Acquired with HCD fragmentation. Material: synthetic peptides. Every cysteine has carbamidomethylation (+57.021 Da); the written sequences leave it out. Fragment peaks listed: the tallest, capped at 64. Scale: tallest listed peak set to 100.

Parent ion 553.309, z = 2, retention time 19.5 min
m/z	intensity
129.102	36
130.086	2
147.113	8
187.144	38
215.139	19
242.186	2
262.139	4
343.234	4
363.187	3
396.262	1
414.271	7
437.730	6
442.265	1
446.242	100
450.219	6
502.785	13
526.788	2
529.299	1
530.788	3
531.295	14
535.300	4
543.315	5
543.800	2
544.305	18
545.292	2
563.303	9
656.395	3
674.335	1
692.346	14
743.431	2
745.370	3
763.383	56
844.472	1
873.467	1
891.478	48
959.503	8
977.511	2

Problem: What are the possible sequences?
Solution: {"TLKAELSTDK": 0.99}

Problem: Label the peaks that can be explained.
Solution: 129.102 -> y1-H2O, 130.086 -> y1-NH3, 147.113 -> y1, 187.144 -> a2, 215.139 -> b2, 242.186 -> internal LK, 262.139 -> y2, 343.234 -> b3, 363.187 -> y3, 396.262 -> b4-H2O, 414.271 -> b4, 437.730 -> y8-NH3²⁺, 442.265 -> internal LKAE, 446.242 -> y8²⁺, 450.219 -> y4, 502.785 -> y9²⁺, 543.315 -> b5, 544.305 -> p-H2O²⁺, 545.292 -> y5-H2O, 563.303 -> y5, 656.395 -> b6, 674.335 -> y6-H2O, 692.346 -> y6, 743.431 -> b7, 745.370 -> y7-H2O, 763.383 -> y7, 844.472 -> b8, 873.467 -> y8-H2O, 891.478 -> y8, 959.503 -> b9